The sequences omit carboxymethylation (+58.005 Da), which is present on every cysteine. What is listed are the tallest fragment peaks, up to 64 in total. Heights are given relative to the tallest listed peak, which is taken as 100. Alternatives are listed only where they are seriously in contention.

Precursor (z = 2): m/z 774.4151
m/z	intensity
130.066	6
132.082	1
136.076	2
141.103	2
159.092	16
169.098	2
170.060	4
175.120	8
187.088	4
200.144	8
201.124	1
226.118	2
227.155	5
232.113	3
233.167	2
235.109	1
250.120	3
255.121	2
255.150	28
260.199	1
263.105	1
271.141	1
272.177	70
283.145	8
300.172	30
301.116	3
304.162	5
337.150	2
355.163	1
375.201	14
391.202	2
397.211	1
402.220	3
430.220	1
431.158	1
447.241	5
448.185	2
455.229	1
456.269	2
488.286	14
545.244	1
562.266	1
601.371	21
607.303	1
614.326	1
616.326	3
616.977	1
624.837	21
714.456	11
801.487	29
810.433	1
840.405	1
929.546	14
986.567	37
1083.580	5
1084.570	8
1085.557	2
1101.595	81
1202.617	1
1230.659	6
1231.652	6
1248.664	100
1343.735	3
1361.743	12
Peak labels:
175.120  y1 +R
304.162  y2 +E
375.201  y3 +A
488.286  y4 +L
601.371  y5 +L
714.456  y6 +L
801.487  y7 +S
929.546  y8 +Q
986.567  y9 +G
1101.595  y10 +N(+0.98)
1248.664  y11 +F
624.837  y11^2
1361.743  y12 +L
300.172  b2 +WL
447.241  b3 +F
562.266  b4 +N(+0.98)
456.269  y8-H2O^2
1083.580  y10-H2O
1084.570  y10-NH3
1230.659  y11-H2O
616.326  y11-NH3^2
1343.735  y12-H2O
545.244  b4-NH3
272.177  a2
201.124  internal SL
235.109  internal FN(+0.98)-CO
263.105  internal FN(+0.98)
301.116  internal N(+0.98)GQ
448.185  internal FN(+0.98)GQ
159.092  immonium W
1231.652  y11-H2O M+1
Likeliest peptide: WLFN(+0.98)GQSLLLAER, 0.99
Modified residues: deamidation on N4 | Calculated mass: 1546.8144 Da | Mass error: +0.8 ppm | Matched intensity: 83% | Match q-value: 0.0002 | Observed mass: 1546.816 Da

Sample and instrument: This sample is of Sus scrofa origin. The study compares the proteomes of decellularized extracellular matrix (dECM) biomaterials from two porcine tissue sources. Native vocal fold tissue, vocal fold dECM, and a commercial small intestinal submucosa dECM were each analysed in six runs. Sample conditions: material: vocal fold; treatment: decellularized. The sample was digested using trypsin. Analysis was carried out on Orbitrap Fusion.